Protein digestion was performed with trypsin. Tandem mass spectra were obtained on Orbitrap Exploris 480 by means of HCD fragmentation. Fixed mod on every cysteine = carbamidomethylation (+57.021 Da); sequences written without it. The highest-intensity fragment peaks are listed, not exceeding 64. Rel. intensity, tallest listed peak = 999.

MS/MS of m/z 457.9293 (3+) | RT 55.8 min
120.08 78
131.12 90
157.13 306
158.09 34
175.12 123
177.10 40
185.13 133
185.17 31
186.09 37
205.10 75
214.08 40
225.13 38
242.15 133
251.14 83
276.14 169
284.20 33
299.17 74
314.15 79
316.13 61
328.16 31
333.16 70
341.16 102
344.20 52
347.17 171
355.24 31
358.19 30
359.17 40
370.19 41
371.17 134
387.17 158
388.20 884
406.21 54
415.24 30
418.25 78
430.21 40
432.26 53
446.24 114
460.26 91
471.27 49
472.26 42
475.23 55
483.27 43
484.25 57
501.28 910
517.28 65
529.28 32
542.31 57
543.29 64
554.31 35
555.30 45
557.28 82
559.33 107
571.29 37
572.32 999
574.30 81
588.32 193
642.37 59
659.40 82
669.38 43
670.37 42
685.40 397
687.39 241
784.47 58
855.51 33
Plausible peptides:
  LQGFAAVLAIGSS[Dehydrated]R - low
  LQGFAAVLAIGS[Dehydrated]SR - low
Peak assignments, assuming the first: 572.32 is y6, 501.28 is y5, 388.20 is y4, 685.40 is y7, 157.13 is LA-CO internal, 687.39 is b7, 588.32 is b6, 347.17 is GFAA internal, 276.14 is GFA internal, 371.17 is y4-NH3, 242.15 is b2, 185.13 is LA internal, 175.12 is y1, 446.24 is b4, 251.14 is y5^2+, 659.40 is a7, 314.15 is y3-NH3, 418.25 is a4, 120.08 is imm(F), 205.10 is GF internal, 299.17 is b3, 333.16 is QGF internal, 517.28 is b5, 784.47 is y8, 484.25 is y5-NH3, 555.30 is y6-NH3, 669.38 is b7-H2O, 483.27 is y5-H2O, 670.37 is b7-NH3, 370.19 is y4-H2O, 177.10 is GF-CO internal, 214.08 is GSS[Dehydrated] internal, 225.13 is b2-NH3, 571.29 is b6-NH3, 186.09 is y4-NH3^2+, 554.31 is y6-H2O, 158.09 is y1-NH3, 855.51 is y9, 284.20 is AVL internal, 355.24 is AAVL internal